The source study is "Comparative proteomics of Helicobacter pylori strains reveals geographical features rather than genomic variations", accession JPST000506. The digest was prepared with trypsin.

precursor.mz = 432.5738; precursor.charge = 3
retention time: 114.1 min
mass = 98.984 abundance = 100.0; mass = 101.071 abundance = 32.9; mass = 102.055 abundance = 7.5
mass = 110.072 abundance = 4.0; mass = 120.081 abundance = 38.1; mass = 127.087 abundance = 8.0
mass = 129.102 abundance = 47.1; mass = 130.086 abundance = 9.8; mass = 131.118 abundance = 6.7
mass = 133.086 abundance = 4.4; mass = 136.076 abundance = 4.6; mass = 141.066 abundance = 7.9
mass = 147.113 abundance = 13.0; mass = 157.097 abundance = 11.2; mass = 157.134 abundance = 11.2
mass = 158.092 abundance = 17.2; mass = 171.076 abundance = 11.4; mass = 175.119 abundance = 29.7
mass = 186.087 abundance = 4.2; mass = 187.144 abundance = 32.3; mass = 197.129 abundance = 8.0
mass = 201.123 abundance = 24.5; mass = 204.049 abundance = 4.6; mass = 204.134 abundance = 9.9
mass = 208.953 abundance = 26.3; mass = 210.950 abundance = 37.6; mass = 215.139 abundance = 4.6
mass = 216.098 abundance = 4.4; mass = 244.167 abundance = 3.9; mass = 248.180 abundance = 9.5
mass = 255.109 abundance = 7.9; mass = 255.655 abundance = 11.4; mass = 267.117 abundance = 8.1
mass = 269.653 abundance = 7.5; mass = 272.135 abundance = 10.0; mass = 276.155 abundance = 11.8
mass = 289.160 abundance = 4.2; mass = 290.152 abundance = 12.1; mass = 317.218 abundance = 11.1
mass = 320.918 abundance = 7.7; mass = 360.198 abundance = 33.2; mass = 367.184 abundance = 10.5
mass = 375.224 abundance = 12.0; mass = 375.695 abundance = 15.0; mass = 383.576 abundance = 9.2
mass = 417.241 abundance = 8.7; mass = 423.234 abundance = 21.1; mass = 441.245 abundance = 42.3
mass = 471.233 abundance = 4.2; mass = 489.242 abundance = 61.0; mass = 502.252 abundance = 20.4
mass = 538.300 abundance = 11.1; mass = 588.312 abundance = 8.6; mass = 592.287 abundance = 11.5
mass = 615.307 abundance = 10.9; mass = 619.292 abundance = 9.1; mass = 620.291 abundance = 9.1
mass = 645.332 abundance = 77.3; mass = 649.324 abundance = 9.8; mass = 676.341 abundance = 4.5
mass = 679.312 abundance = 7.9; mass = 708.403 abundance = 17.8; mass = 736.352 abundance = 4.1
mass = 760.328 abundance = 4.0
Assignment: KQPSPIGVEANR (99%)
Modifications: none
Chemical formula: C55H94N18O18
Theoretical neutral mass: 1294.6993 Da
Mass error: +0.2 ppm
Matched intensity: 40%
Cleavages seen: 8 of 11
Residues whose order the peaks leave open: K1-S4
Fragment matches: [(101.071, "Imm-Q"), (102.055, "Imm-E"), (120.081, "b2-H2O^2+"), (158.092, "y1-NH3"), (175.119, "y1"), (269.653, "b5^2+"), (272.135, "y2-NH3"), (289.160, "y2"), (360.198, "y3"), (423.234, "b4-H2O"), (441.245, "b4"), (471.233, "y4-H2O"), (489.242, "y4"), (538.300, "b5"), (588.312, "y5"), (645.332, "y6"), (708.403, "b7")]